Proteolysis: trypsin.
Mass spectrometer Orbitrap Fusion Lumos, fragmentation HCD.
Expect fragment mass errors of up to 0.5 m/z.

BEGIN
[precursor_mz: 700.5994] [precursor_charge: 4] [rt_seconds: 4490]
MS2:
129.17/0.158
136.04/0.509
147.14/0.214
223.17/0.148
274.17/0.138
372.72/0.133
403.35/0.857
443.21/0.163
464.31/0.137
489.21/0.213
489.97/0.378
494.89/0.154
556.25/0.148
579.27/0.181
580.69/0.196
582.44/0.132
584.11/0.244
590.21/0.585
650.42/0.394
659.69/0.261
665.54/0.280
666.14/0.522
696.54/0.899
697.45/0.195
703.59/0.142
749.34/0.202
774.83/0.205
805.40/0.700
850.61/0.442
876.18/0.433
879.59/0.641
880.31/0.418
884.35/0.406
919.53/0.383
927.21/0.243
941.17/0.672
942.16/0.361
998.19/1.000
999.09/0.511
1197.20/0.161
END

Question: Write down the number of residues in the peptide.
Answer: Length: 23 residues.

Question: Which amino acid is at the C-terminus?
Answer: Residue: lysine (K).

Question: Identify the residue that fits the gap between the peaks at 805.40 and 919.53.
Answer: gap=114.13; residue=asparagine (N); residue mass=114.04

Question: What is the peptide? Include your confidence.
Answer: {"YSIDRHTDLDRFFTINPEDGFIK": 0.99}

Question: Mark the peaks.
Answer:
y1: 147.14
y4: 464.31
y5: 579.27
y7: 805.40
y7²⁺: 403.35
y8: 919.53
y19³⁺: 774.83
y22³⁺: 879.59
b8²⁺: 494.89
b14²⁺: 884.35
b14³⁺: 590.21
b15²⁺: 941.17
b16²⁺: 998.19
b20²⁺: 1197.20
y1-H2O: 129.17
a2: 223.17
imm(Y): 136.04

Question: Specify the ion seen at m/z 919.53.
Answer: At m/z 919.53: y8, corresponding to the last 8 residues (NPEDGFIK), charge 1+.

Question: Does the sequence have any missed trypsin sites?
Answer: 2; cleavage was missed after R5 and R11.

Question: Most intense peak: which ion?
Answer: m/z 998.19 represents b16²⁺, namely the first 16 residues (YSIDRHTDLDRFFTIN), charge 2+.